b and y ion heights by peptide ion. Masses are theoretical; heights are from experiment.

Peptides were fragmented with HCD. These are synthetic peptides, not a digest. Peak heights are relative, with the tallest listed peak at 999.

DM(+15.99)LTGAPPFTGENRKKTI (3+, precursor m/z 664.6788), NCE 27
132.102|21 [y1]
233.150|10 [y2]
263.070|583 [b2]
361.245|21 [y3]
376.154|125 [b3]
477.201|94 [b4]
523.801|10 [y9++]
534.223|10 [b5]
605.260|42 [b6]
645.862|31 [y11++]
694.388|999 [y12++]
729.907|62 [y13++]
758.418|375 [y14++]
808.941|458 [y15++]
865.483|302 [y16++]
880.443|21 [b16++]
945.548|21 [y8]
1046.595|31 [y9]
1290.716|31 [y11]

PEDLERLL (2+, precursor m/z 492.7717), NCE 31
132.102|30 [y1]
227.103|330 [b2]
342.130|180 [b3]
370.682|110 [b6++]
401.287|70 [y3]
427.224|90 [b7++]
530.330|170 [y4]
643.414|260 [y5]
758.441|999 [y6]
887.483|759 [y7]

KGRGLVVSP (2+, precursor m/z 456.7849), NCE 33
116.071|999 [y1]
203.103|729 [y2]
306.203|100 [b6++]
355.737|160 [b7++]
399.246|160 [b4]
512.330|50 [b5]
611.399|270 [b6]
710.467|470 [b7]
784.468|30 [y8]
797.499|240 [b8]

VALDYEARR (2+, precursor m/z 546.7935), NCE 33
171.113|340 [b2]
175.119|480 [y1]
284.197|40 [b3]
347.685|999 [y5++]
399.224|110 [b4]
402.257|100 [y3]
405.199|80 [y6++]
461.741|300 [y7++]
497.259|400 [y8++]
531.300|80 [y4]
694.363|160 [y5]
809.390|130 [y6]
918.468|140 [b8]
922.474|90 [y7]
993.511|90 [y8]

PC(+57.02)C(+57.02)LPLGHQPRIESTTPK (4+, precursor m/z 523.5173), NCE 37
147.113|210 [y1]
244.166|999 [y2]
258.091|260 [b2]
345.213|60 [y3]
418.121|589 [b3]
431.902|60 [y11+++]
439.550|10 [b11+++]
450.909|20 [y12+++]
468.215|40 [b8++]
514.790|150 [y9++]
520.259|20 [b13+++]
520.955|80 [y14+++]
531.205|799 [b4]
533.293|110 [y5]
549.269|40 [b14+++]
578.820|110 [y10++]
582.952|20 [b15+++]
628.258|60 [b5]
647.349|100 [y11++]
662.336|20 [y6]
665.336|20 [y17+++]
675.860|330 [y12++]
715.363|10 [b12++]
732.402|140 [y13++]
775.420|10 [y7]
779.885|20 [b13++]
780.928|310 [y14++]
798.364|70 [b7]
823.401|30 [b14++]
837.470|30 [y15++]
873.924|20 [b15++]
935.423|20 [b8]
1028.573|120 [y9]
1156.632|30 [y10]
1350.712|10 [y12]

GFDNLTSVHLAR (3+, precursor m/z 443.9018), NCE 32
175.119|240 [y1]
205.097|320 [b2]
246.156|210 [y2]
248.653|330 [y4++]
298.187|80 [y5++]
320.124|60 [b3]
341.703|210 [y6++]
359.240|360 [y3]
392.227|360 [y7++]
448.769|140 [y8++]
496.299|999 [y4]
505.791|50 [y9++]
563.304|90 [y10++]
595.367|400 [y5]
682.399|759 [y6]
783.447|819 [y7]
896.531|160 [y8]

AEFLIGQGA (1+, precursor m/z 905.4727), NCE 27
201.087|70 [b2]
275.135|70 [y3]
332.156|80 [y4]
348.155|709 [b3]
445.241|210 [y5]
461.239|999 [b4]
558.325|80 [y6]
574.324|330 [b5]
631.345|100 [b6]
705.393|50 [y7]
759.404|100 [b7]
816.425|70 [b8]

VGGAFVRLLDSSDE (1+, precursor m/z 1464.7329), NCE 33
285.156|30 [b4]
432.224|110 [b5]
531.293|40 [b6]
687.394|100 [b7]
800.478|20 [b8]
913.562|40 [b9]
934.448|20 [y8]
1028.589|999 [b10]
1033.516|20 [y9]
1115.621|20 [b11]
1180.584|10 [y10]
1202.653|10 [b12]
1308.643|30 [y12]
1317.680|360 [b13]

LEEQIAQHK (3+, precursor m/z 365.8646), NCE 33
147.113|280 [y1]
242.137|40 [y4++]
243.134|380 [b2]
284.172|959 [y2]
298.679|30 [y5++]
362.709|20 [y6++]
372.177|120 [b3]
412.230|130 [y3]
483.267|999 [y4]
500.235|80 [b4]
596.352|400 [y5]
724.410|70 [y6]
853.453|20 [y7]

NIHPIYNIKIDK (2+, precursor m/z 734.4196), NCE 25
147.113|30 [y1]
228.134|20 [b2]
262.140|100 [y2]
365.193|979 [b3]
375.224|70 [y3]
503.319|30 [y4]
552.327|30 [y9++]
575.330|20 [b5]
603.853|80 [b10++]
620.856|869 [y10++]
661.367|140 [b11++]
677.398|20 [y11++]
893.509|30 [y7]
965.520|60 [b8]
1006.593|30 [y8]
1103.646|999 [y9]
1206.699|60 [b10]
1240.705|80 [y10]

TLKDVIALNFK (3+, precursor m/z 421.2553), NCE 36
147.113|420 [y1]
215.139|170 [b2]
229.634|20 [b4++]
261.158|30 [y4++]
294.181|999 [y2]
343.234|60 [b3]
408.224|749 [y3]
458.261|829 [b4]
521.308|450 [y4]
557.329|799 [b5]
558.327|230 [b10++]
592.345|939 [y5]
670.413|60 [b6]
705.429|60 [y6]
919.525|20 [y8]

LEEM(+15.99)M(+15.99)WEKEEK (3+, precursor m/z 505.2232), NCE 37
147.113|999 [y1]
243.134|519 [b2]
276.155|759 [y2]
372.177|40 [b3]
405.198|340 [y3]
424.711|70 [y6++]
498.229|210 [y7++]
533.293|829 [y4]
571.746|150 [y8++]
636.268|50 [y9++]
662.336|669 [y5]
700.789|50 [y10++]
848.415|619 [y6]
995.450|160 [y7]
1142.486|30 [y8]

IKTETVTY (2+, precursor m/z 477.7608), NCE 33
182.081|999 [y1]
242.186|100 [b2]
283.129|659 [y2]
287.166|10 [b5++]
343.234|50 [b3]
472.277|30 [b4]
573.324|90 [b5]
672.393|120 [b6]
773.440|50 [b7]
841.430|50 [y7]